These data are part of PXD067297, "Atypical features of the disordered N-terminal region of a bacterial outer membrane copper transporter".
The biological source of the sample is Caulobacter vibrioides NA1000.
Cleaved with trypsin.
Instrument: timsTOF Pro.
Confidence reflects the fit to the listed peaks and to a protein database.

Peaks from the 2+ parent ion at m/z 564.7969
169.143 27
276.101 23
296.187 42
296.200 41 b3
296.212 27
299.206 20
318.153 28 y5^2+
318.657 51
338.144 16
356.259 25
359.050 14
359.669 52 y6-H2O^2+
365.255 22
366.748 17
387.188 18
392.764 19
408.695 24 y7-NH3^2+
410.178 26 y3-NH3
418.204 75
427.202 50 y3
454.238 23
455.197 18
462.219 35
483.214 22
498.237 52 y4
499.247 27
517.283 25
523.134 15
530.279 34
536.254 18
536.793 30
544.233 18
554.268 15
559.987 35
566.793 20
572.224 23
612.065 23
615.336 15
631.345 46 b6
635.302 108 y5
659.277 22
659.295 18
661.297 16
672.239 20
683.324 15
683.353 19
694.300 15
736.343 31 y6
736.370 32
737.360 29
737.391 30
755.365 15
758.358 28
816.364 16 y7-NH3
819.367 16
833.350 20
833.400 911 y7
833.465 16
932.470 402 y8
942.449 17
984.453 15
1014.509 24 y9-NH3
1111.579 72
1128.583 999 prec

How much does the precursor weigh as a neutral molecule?
Applying (m/z − 1.00728) × 2 yields 1127.579 Da.

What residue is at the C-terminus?
It is arginine (R).

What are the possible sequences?
PVVPTHAHDR 0.99